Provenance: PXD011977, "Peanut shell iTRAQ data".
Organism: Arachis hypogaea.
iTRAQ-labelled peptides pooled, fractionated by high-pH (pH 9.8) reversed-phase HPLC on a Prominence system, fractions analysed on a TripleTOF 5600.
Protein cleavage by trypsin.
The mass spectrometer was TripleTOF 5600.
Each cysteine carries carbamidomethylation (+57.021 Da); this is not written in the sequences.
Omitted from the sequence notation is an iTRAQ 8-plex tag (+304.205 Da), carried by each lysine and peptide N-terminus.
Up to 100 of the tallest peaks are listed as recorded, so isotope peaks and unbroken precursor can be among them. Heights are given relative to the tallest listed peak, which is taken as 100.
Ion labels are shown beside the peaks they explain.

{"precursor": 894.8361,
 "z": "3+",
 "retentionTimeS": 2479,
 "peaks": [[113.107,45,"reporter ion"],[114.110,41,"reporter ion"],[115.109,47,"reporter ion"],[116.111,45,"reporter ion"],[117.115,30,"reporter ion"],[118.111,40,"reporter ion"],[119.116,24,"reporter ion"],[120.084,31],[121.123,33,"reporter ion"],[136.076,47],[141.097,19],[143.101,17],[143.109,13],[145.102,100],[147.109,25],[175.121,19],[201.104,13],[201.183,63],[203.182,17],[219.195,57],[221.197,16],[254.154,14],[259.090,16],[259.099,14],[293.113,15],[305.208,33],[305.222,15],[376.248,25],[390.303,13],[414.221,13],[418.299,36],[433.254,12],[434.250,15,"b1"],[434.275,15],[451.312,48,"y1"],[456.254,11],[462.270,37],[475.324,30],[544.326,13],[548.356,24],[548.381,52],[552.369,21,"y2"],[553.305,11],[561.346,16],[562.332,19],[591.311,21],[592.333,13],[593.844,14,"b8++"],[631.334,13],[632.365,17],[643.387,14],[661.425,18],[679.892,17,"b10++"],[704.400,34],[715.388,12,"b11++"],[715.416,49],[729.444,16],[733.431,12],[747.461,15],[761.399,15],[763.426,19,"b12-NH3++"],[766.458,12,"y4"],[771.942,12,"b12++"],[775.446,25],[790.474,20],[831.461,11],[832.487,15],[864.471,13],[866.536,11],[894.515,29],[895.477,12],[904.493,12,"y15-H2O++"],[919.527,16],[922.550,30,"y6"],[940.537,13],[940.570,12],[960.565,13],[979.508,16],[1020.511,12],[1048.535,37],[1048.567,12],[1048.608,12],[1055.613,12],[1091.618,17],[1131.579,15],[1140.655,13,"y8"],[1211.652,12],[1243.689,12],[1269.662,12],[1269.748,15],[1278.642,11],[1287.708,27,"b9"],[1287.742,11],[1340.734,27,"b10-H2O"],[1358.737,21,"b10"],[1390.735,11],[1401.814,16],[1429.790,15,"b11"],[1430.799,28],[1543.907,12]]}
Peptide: ERLPGISETAAIFAGVDVTK
ID confidence: fairly confident, 90%
Close rivals: none found
Mods: only the fixed ones
Elemental formula: C106[13C]14H200N30[15N]2O36
Mass error: -13.0 ppm